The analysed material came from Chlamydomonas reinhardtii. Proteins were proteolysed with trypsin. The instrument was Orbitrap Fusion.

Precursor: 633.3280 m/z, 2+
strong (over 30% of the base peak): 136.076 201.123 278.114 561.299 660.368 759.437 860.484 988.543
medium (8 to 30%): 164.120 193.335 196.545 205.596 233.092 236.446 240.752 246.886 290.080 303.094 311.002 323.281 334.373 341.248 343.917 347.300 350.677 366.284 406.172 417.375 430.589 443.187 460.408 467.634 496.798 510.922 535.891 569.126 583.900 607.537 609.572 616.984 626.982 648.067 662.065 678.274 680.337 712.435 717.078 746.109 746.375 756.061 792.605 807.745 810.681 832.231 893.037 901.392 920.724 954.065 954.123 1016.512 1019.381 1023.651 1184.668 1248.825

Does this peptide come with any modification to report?
No, nothing to report.

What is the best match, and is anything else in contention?
YNQTVVSAVER (prob. 0.99)

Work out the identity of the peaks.
136.08 imm. Y, 278.11 b2, 406.17 b3, 561.30 y5, 660.37 y6, 759.44 y7, 860.48 y8, 988.54 y9

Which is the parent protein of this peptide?
TPM domain-containing protein (CHLRE_03g182150v5, A8JH60), residues 189 to 199.

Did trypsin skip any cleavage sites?
No missed cleavages.